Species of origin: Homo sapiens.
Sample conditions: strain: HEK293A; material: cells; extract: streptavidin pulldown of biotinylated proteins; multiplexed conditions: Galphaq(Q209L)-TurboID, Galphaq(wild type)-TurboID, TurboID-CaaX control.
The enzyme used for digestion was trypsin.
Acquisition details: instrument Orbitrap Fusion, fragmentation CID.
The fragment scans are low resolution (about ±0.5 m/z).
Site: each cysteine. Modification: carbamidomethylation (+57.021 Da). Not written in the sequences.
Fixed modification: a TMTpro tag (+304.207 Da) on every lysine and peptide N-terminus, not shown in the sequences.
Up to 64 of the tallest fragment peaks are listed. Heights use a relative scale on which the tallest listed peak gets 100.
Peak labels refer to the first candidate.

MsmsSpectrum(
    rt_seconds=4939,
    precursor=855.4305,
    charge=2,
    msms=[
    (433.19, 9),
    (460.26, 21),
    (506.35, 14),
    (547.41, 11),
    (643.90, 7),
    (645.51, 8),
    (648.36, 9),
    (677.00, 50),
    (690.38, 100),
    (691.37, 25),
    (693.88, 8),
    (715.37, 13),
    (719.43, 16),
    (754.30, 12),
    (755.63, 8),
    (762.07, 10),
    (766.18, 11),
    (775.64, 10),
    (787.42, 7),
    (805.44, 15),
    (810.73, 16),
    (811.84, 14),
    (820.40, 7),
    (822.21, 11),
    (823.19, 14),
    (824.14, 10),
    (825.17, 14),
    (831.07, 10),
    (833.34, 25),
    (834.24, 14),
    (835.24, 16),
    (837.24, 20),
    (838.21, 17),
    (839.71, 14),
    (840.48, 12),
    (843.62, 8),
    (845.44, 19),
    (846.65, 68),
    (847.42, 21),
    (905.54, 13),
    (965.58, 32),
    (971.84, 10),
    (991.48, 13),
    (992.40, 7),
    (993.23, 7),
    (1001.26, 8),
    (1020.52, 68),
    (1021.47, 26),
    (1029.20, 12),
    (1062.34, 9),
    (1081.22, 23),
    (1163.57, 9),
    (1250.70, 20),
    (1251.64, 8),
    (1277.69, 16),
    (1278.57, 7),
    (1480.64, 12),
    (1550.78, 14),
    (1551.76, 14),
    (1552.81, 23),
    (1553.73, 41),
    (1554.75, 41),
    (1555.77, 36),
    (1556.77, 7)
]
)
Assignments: 690.38 is y6+ | 1020.52 is b6+ | 846.65 is prec-H2O++ | 1021.47 is b6+ iso1 | 691.37 is y6+ iso1 | 460.26 is y4+ | 1250.70 is b8+ | 1277.69 is y11+ | 719.43 is b4+ | 805.44 is y7+ | 991.48 is y8+ | 905.54 is b5+ | 547.41 is b2+ | 1163.57 is y10+ | 433.19 is b1+ | 648.36 is b3+ | 1251.64 is b8+ iso1 | 992.40 is y8+ iso1 | 787.42 is y7-H2O+ | 1278.57 is y11+ iso1
Likeliest peptide: QNTAWDTETSPR
Probability correct: 99%
Other candidates: none in contention
Modifications: only the fixed ones | Error: +7.2 ppm | Backbone bonds with an ion: 7 of 11 | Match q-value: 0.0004 | Protein: Trinucleotide repeat-containing gene 6A protein (TNRC6A, Q8NDV7) | Protein positions: 730-741 | Organism: Homo sapiens | Measured neutral mass: 1708.846 Da